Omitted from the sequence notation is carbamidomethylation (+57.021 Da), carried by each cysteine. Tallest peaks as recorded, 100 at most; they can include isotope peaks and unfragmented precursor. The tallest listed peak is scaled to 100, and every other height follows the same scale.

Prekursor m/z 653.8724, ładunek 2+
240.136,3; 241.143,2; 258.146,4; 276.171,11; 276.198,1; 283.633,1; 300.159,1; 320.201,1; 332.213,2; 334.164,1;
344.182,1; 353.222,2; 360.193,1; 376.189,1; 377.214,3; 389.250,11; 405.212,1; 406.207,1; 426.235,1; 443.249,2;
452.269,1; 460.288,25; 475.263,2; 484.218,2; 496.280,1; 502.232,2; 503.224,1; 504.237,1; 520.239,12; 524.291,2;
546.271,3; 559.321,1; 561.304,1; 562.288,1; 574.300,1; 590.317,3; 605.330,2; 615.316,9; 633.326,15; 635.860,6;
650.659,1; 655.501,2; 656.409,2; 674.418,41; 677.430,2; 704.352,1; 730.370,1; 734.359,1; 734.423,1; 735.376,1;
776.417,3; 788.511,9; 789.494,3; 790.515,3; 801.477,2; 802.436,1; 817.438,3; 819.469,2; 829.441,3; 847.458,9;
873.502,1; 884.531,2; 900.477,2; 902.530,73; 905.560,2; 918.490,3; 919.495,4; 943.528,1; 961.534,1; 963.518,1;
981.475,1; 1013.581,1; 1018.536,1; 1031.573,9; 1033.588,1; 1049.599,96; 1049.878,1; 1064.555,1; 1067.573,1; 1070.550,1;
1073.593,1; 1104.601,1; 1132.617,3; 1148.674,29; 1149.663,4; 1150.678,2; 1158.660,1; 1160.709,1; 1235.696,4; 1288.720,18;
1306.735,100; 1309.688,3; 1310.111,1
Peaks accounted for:
ion	m/z
y2	276.17
y3	389.25
y4	460.29
y5	674.42
y7	902.53
y8	1049.60
y9	1148.67
y10	1235.70
b3	258.15
b4	405.21
b5	520.24
b6	633.33
b7	847.46
b8	918.49
b9	1031.57
b10	1132.62
y5-H2O	656.41
y7-H2O	884.53
y7-NH3²⁺	443.25
b3-H2O	240.14
b5-H2O	502.23
b6-H2O	615.32
b7-H2O	829.44
b8-H2O	900.48
b9-H2O	1013.58
a6	605.33
precursor	1306.74
internal FDL	376.19
internal FDLK[hydroxyisobutyryl]	590.32
Ranked matches:
  ASVFDLK[hydroxyisobutyryl]AITR: probable
Theoretical neutral mass: 1305.7293 Da; Precursor mass error: +0.8 ppm; Bond coverage: 10 of 10; Measured neutral mass: 1305.730 Da; Order taken from the database: none

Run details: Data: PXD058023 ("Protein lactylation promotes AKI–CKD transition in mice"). Material from Mus musculus was analysed. Sample details: material: kidney. Proteolysis: trypsin. The mass spectrometer used for acquisition was timsTOF Pro. Note that fragments of known charge are reported as if singly charged.